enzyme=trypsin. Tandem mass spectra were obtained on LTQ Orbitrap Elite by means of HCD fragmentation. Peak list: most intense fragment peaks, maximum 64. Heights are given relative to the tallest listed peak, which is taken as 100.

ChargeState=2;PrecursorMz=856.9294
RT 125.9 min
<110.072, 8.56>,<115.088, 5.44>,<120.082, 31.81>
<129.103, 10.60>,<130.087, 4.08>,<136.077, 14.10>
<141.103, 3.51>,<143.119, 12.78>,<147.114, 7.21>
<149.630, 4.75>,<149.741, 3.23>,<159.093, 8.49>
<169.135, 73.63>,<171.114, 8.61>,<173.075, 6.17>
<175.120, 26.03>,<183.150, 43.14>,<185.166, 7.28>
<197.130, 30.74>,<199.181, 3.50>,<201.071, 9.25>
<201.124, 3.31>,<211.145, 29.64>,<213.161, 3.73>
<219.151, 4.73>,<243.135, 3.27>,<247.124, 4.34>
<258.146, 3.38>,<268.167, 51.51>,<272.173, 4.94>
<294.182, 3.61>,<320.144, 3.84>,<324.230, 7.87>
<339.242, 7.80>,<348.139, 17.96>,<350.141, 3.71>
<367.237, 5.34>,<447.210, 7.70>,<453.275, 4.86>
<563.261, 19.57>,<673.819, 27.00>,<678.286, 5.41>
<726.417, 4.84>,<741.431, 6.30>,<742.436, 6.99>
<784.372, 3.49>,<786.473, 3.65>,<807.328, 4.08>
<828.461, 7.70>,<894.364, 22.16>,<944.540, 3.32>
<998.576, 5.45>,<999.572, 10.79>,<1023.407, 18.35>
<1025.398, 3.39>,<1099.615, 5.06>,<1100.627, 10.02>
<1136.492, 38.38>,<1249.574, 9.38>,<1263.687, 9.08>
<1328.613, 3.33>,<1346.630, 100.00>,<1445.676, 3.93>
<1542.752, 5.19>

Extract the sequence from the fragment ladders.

The precursor's neutral mass is 1711.844 Da, given m/z 856.9294 and charge 2+.

The y ions, taken from the C-terminus, build up from water plus a proton (19.018):
y1 175.120: +156.102 = R
y? 563.261: +388.141 = a gap (residues unknown)
y? 678.286: +115.025 = D
y? 807.328: +129.042 = E
y? 894.364: +87.036 = S
y? 1023.407: +129.043 = E
y? 1136.492: +113.085 = L/I
y? 1249.574: +113.082 = L/I
y? 1346.630: +97.056 = P
y? 1542.752: +196.122 = perhaps P + V (order unknown)
From the last y ion to the intact peptide (MH+): 170.10 = perhaps A + V, or G + L/I (order unknown)

b series, read from the N-terminus, beginning at a proton (1.007):
b2 171.114: +170.107 = perhaps A + V, or G + L/I (order unknown)
b3 268.167: +97.053 = P
b4 367.237: +99.070 = V

Partial sequence: (170.107 Da)PVPLLESED(388.141 Da)R. L is written for L/I.

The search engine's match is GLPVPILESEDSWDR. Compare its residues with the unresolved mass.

The gap of 170.107 is GL, calculated 170.106.
The gap of 388.141 is SWD, calculated 388.138.
The peptide's calculated mass is 1711.842 Da.

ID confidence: confident
Identified fragments: 1346.630 is y11 | 169.135 is PV-CO internal | 268.167 is b3 | 183.150 is LP-CO internal | 1136.492 is y9 | 197.130 is PV internal | 211.145 is LP internal | 673.819 is y11^2 | 175.120 is y1 | 894.364 is y7 | 563.261 is y4 | 1023.407 is y8 | 143.119 is a2 | 1249.574 is y10 | 171.114 is b2 | 159.093 is Imm-W | 324.230 is PIL internal | 339.242 is a4 | 678.286 is y5 | 367.237 is b4 | 1542.752 is y13 | 453.275 is PILE internal | 807.328 is y6 | 294.182 is PVP internal | 1328.613 is y11-H2O | 243.135 is LE internal